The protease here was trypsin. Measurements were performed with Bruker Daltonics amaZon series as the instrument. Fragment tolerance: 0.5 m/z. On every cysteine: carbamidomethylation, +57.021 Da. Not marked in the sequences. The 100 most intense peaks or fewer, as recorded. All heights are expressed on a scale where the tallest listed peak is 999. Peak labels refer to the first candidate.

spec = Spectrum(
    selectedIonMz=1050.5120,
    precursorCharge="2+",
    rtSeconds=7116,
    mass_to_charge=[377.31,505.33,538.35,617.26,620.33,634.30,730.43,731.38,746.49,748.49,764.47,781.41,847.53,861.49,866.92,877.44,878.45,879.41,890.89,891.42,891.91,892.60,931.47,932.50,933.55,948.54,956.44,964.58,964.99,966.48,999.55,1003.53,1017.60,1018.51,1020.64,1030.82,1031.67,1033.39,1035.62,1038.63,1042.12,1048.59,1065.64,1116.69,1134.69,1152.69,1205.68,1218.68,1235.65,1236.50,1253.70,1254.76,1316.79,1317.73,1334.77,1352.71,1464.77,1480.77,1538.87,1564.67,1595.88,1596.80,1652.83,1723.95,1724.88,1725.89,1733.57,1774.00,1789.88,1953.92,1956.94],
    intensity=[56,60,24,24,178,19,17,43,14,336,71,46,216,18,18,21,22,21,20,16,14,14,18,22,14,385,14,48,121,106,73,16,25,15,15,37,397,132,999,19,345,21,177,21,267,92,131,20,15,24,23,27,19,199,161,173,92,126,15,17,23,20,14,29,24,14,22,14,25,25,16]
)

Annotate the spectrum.
377.31 [y3+], 505.33 [y4+], 617.26 [b6-NH3+], 620.33 [y5+], 731.38 [y6-NH3+], 748.49 [y6+], 764.47 [b7-NH3+], 781.41 [b7+], 847.53 [y7+], 877.44 [b8-H2O+], 878.45 [b8-NH3+], 890.89 [y16++], 948.54 [y8+], 964.58 [y17++], 966.48 [b9+], 1017.60 [y9-H2O+], 1035.62 [y9+], 1065.64 [b10+], 1116.69 [y10-H2O+], 1134.69 [y10+], 1152.69 [b11+], 1205.68 [y11+], 1235.65 [b12-H2O+], 1236.50 [b12-NH3+], 1253.70 [b12+], 1334.77 [b13-H2O+], 1352.71 [b13+], 1480.77 [b14+], 1595.88 [b15+], 1596.80 [b15+ 13C], 1723.95 [b16+], 1724.88 [b16+ 13C], 1953.92 [b18+]

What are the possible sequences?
{"TAFENAFNAVSTVQDQTEK": "99%"}

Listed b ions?
b7, b9, b10, b11, b12, b13, b14, b15, b16 and b18.